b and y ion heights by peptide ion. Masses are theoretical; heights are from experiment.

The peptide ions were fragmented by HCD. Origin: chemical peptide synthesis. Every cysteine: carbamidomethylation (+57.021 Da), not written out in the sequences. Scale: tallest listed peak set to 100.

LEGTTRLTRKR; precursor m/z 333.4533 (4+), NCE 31
  175.1190 / 23 [y(1)]
  243.1339 / 2 [b(2)]
  280.6850 / 2 [y(4)^2]
  303.2139 / 4 [y(2)]
  310.8700 / 2 [y(7)^3]
  337.2270 / 5 [y(5)^2]
  344.5526 / 2 [y(8)^3]
  363.5598 / 79 [y(9)^3]
  386.2314 / 5 [b(10)^3]
  406.5739 / 100 [y(10)^3]
  465.8014 / 1 [y(7)^2]
  516.3253 / 2 [y(8)^2]
  544.8360 / 6 [y(9)^2]

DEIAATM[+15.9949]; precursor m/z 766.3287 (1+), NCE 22
  166.0532 / 19 [y(1)]
  267.1009 / 100 [y(2)]
  338.1380 / 100 [y(3)]
  358.1609 / 13 [b(3)]
  409.1751 / 78 [y(4)]
  429.1980 / 32 [b(4)]
  500.2351 / 80 [b(5)]
  522.2592 / 29 [y(5)]
  601.2828 / 91 [b(6)]

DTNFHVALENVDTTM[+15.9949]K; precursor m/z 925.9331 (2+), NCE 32
  147.1128 / 10 [y(1)]
  217.0819 / 9 [b(2)]
  294.1482 / 26 [y(2)]
  331.1248 / 29 [b(3)]
  395.1959 / 16 [y(3)]
  478.1932 / 21 [b(4)]
  496.2436 / 24 [y(4)]
  571.2673 / 8 [b(10)^2]
  611.2705 / 15 [y(5)]
  615.2521 / 100 [b(5)]
  620.8015 / 3 [b(11)^2]
  678.3149 / 2 [b(12)^2]
  687.3401 / 17 [y(12)^2]
  710.3389 / 4 [y(6)]
  714.3206 / 70 [b(6)]
  785.3577 / 46 [b(7)]
  817.8958 / 3 [y(14)^2]
  824.3818 / 10 [y(7)]
  898.4418 / 25 [b(8)]
  953.4244 / 12 [y(8)]
  1027.4844 / 21 [b(9)]
  1066.5085 / 13 [y(9)]
  1137.5457 / 47 [y(10)]
  1141.5272 / 22 [b(10)]
  1236.6140 / 22 [y(11)]
  1240.5957 / 14 [b(11)]
  1355.6227 / 17 [b(12)]
  1373.6730 / 12 [y(12)]

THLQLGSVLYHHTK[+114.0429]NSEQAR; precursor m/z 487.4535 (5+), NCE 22
  175.1190 / 2 [y(1)]
  239.1139 / 5 [b(2)]
  240.6319 / 9 [b(4)^2]
  246.1561 / 3 [y(2)]
  297.1739 / 6 [b(5)^2]
  325.6847 / 7 [b(6)^2]
  352.1979 / 6 [b(3)]
  374.2146 / 12 [y(3)]
  395.5304 / 3 [y(9)^3]
  473.7387 / 3 [y(7)^2]
  480.2565 / 78 [b(4)]
  495.5712 / 15 [y(11)^3]
  524.2625 / 4 [y(8)^2]
  533.2659 / 42 [y(12)^3]
  566.2886 / 27 [y(13)^3]
  590.2892 / 4 [y(5)]
  593.3406 / 8 [b(5)]
  595.2993 / 70 [y(14)^3]
  614.3065 / 100 [y(15)^3]
  650.3621 / 8 [b(6)]
  652.0012 / 14 [y(16)^3]
  661.3214 / 9 [y(10)^2]
  704.3322 / 3 [y(6)]
  737.3940 / 7 [b(7)]
  742.8531 / 12 [y(11)^2]
  799.3951 / 10 [y(12)^2]

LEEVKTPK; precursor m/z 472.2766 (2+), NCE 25
  147.1128 / 4 [y(1)]
  243.1339 / 62 [b(2)]
  244.1656 / 12 [y(2)]
  345.2133 / 14 [y(3)]
  351.2133 / 12 [y(6)^2]
  372.1765 / 16 [b(3)]
  415.7346 / 26 [y(7)^2]
  471.2449 / 8 [b(4)]
  473.3082 / 13 [y(4)]
  572.3766 / 21 [y(5)]
  599.3399 / 3 [b(5)]
  700.3876 / 9 [b(6)]
  701.4192 / 100 [y(6)]
  797.4404 / 2 [b(7)]
  830.4618 / 30 [y(7)]